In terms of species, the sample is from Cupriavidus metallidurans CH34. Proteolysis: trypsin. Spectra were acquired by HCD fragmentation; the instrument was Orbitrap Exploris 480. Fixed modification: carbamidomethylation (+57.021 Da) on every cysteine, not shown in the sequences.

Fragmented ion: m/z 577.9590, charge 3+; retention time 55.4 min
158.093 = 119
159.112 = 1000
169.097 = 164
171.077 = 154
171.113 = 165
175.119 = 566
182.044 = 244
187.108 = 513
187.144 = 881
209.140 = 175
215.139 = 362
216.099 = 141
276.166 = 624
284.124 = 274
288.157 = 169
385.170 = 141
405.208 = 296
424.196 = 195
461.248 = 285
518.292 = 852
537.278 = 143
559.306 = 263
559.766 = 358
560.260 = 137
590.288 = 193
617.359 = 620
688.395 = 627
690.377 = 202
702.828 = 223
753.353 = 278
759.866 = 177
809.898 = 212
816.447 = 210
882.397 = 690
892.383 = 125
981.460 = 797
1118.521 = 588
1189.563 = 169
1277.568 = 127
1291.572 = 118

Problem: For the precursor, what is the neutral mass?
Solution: 1730.855 Da [(m/z − 1.00728) × 3].

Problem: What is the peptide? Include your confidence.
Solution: ITINTAHVEYETANR
Estimated probability: 99%

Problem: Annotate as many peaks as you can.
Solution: 158.093 = y1-NH3 | 175.119 = y1 | 187.144 = a2 | 215.139 = b2 | 216.099 = NT internal | 424.196 = NTAH internal | 461.248 = y4 | 559.766 = y9²⁺ | 590.288 = y5 | 702.828 = y12²⁺ | 753.353 = y6 | 809.898 = y14²⁺ | 882.397 = y7 | 981.460 = y8 | 1118.521 = y9 | 1189.563 = y10

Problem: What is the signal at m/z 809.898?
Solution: m/z 809.898 represents y14²⁺, namely the last 14 residues (TINTAHVEYETANR), charge 2+.